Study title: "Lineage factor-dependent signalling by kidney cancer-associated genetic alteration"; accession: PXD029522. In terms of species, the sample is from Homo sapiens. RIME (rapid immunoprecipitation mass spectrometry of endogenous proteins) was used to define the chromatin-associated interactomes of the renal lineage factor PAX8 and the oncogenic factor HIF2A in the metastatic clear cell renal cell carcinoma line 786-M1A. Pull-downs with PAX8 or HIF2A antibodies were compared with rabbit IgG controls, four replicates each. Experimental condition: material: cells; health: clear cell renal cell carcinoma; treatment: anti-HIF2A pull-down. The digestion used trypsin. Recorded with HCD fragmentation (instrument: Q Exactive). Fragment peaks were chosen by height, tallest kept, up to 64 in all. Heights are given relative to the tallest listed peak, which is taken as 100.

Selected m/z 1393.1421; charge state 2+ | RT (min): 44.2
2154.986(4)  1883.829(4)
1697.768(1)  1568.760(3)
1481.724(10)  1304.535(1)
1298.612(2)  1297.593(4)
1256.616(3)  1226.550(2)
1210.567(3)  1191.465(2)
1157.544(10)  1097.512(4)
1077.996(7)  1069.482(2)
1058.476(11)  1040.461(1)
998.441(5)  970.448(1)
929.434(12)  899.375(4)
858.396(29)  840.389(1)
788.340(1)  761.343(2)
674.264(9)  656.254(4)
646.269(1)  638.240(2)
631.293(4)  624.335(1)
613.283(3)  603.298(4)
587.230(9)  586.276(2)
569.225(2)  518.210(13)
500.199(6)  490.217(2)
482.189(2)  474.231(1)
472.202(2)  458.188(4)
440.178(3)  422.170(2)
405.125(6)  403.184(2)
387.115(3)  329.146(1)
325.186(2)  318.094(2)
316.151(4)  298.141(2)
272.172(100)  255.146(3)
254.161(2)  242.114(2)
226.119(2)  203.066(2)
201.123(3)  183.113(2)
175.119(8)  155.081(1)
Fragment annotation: internal PG = 155.081, y1 = 175.119, b2-18 = 183.113, b2 = 201.123, internal SD = 203.066, internal PQ = 226.119, internal PGS = 242.114, y2-18 = 254.161, y2-17 = 255.146, y2 = 272.172, b3-18 = 298.141, b3 = 316.151, internal DSD = 318.094, internal PQV = 325.186, internal PGSS = 329.146, b4 = 403.184, internal SDSD = 405.125, internal PGSSE = 458.188, internal PGTES = 472.202, y4 = 474.231, a5 = 490.217, b5-18 = 500.199, b5 = 518.210, internal PGSSEE = 587.230, a6 = 603.298, b6-18 = 613.283, internal PQVVEA = 624.335, b6 = 631.293, y7 = 761.343, y8-18 = 840.389, y8 = 858.396, y9 = 929.434, y10-18 = 1040.461, y10 = 1058.476, y21-17^2 = 1069.482, y21^2 = 1077.996, y11 = 1157.544, y24-18^2 = 1226.550, y12 = 1256.616, y14 = 1481.724, y15 = 1568.760, y21 = 2154.986
Best match: LSDSDIPGSSEESPQVVEAPGTESDPR (near certain, 99%)
Calculated monoisotopic mass: 2784.2574 Da
Error: +4.4 ppm
Matched intensity: 82%
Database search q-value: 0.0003
Protein match: Rho guanine nucleotide exchange factor 18 (ARHGEF18, Q6ZSZ5)
Protein positions: 953-979
Protein's organism: Homo sapiens
Observed mass: 2784.270 Da
Stretches of unproven order: L1-S2, P7-E12, P14-Q15, G21-E23, S24-D25